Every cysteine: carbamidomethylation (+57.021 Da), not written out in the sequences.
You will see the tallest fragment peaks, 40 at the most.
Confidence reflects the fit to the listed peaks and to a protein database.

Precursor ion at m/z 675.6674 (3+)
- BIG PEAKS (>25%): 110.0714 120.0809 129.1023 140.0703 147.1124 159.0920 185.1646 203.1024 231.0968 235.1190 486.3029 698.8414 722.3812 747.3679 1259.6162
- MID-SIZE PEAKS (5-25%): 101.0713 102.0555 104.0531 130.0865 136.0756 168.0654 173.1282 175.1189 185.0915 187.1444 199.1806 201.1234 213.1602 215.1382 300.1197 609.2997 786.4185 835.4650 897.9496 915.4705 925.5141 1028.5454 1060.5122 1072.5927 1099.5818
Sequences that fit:
- TESLTPHCALENWPLTR, probability 99%
Monoisotopic mass: 2023.9786 Da | Error: +0.9 ppm | Explained intensity: 61% | Backbone bonds with an ion: 10 of 16 | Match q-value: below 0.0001 | Source protein: Somatomedin-B and thrombospondin type-1 domain-containing protein (SBSPON, Q8IVN8) | Taxon: Homo sapiens | Precursor neutral mass: 2023.980 Da | Residues the ladder does not order: T1-E2, S3-T5, N12-W13, P14-T16
Explained peaks: 175.1189 is y1 +R, 486.3029 is y4 +PLT, 786.4185 is y6 +NW, 915.4705 is y7 +E, 1028.5454 is y8 +L, 1099.5818 is y9 +A, 1259.6162 is y10 +C, 698.8414 is y11(2+) +H, 747.3679 is y12(2+) +P, 897.9496 is y15(2+) +SLT, 231.0968 is b2 +TE, 300.1197 is b3-H2O, 203.1024 is a2, 173.1282 is internal-SL-CO, 187.1444 is internal-LT-CO, 201.1234 is internal-SL, 215.1382 is internal-LT, 235.1190 is internal-PH, 102.0555 is imm E, 110.0714 is imm H, 159.0920 is imm W

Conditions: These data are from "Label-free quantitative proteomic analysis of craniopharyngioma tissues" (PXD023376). Biological source: Homo sapiens. The sample: material: tumor tissue; clinical group: adamantinomatous craniopharyngioma. Peptides were produced with trypsin as the protease. Acquisition: HCD on Q Exactive Plus.